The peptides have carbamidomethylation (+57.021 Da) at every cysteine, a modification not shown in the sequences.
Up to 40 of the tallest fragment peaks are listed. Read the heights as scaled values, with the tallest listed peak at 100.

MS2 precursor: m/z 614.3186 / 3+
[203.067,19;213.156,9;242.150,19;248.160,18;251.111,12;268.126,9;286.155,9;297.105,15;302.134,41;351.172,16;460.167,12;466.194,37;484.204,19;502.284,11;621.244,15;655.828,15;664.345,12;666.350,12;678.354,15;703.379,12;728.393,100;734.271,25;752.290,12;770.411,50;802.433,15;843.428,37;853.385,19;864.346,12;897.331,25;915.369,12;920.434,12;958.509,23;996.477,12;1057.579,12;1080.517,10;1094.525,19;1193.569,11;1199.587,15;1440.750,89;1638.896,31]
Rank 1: SDVVLQCDHVIEVVTK
Match probability: 90%
Other possibilities: none found
Modified residues: only the fixed ones
Intensity explained: 33%
Observed mass: 1839.934 Da
Interpreted peaks: 248.160 = y2 | 1199.587 = y10 | 664.345 = y11(2+) | 1440.750 = y12 | 770.411 = y13(2+) | 1638.896 = y14 | 203.067 = b2 | 302.134 = b3 | 655.828 = y11-NH3(2+)

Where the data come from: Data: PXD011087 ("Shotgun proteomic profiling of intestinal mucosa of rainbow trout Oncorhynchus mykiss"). Species of origin: Oncorhynchus mykiss. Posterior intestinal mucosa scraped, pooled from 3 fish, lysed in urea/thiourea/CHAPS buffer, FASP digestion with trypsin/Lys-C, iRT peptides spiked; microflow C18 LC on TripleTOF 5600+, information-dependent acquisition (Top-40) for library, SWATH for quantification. The enzyme used for digestion was trypsin. Mass spectrometer: TripleTOF 5600.